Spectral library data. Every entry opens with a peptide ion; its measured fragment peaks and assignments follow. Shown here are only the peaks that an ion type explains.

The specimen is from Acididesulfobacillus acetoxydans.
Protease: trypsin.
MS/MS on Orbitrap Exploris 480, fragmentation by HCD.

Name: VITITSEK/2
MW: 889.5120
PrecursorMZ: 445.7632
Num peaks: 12
102.056 8 imm(E)
129.103 89 y1-H2O+
130.088 16 y1-NH3+
147.114 21 y1+
185.166 78 a2+
213.161 22 b2+
258.145 6 y2-H2O+
363.192 10 y3+
464.242 26 y4+
577.328 14 y5+
678.372 100 y6+
791.452 12 y7+
Reliability: 90%

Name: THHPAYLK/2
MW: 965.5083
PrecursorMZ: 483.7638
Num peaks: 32
101.108 2 imm(K)
110.072 36 imm(H)
129.103 42 y1-H2O+
130.087 27 y1-NH3+
136.076 18 imm(Y)
141.103 4 int. PA-CO
147.114 49 y1+
169.098 10 int. PA
207.126 4 int. HP-CO
211.119 12 a2+
221.105 6 b2-H2O+
235.121 23 int. HP
239.115 100 b2+
260.198 10 y2+
272.637 4 b5++
275.127 6 int. HH
306.157 5 int. HPA
332.162 27 int. PAY
354.170 7 b6++
358.165 18 b3-H2O+
364.710 15 y6++
376.175 50 b3+
423.262 11 y3+
433.240 20 y7++
445.248 9 int. PAYL
494.299 17 y4+
544.265 13 b5+
591.353 84 y5+
707.333 21 b6+
728.412 65 y6+
792.418 5 a7+
820.422 5 b7+
Reliability: 99%

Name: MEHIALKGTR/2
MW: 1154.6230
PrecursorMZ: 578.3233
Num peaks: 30
102.056 3 imm(E)
104.054 4 imm(M)
110.072 32 imm(H)
175.120 13 y1+
186.124 7 int. KG
223.157 12 int. HI-CO
233.098 8 a2+
249.099 3 int. EH-H2O
251.152 11 int. HI
267.111 5 int. EH
322.192 3 int. HIA
333.189 13 y3+
379.749 3 y7++
380.141 7 b3-H2O+
380.196 3 int. EHI
398.151 69 b3+
448.280 84 y8++
461.287 12 y4+
483.245 7 a4+
503.797 7 y9-H2O++
511.234 13 b4+
512.802 17 y9++
574.371 19 y5+
582.277 9 b5+
628.385 5 y6-NH3+
645.408 100 y6+
695.361 3 b6+
758.492 56 y7+
895.552 18 y8+
1024.585 3 y9+
Reliability: 99%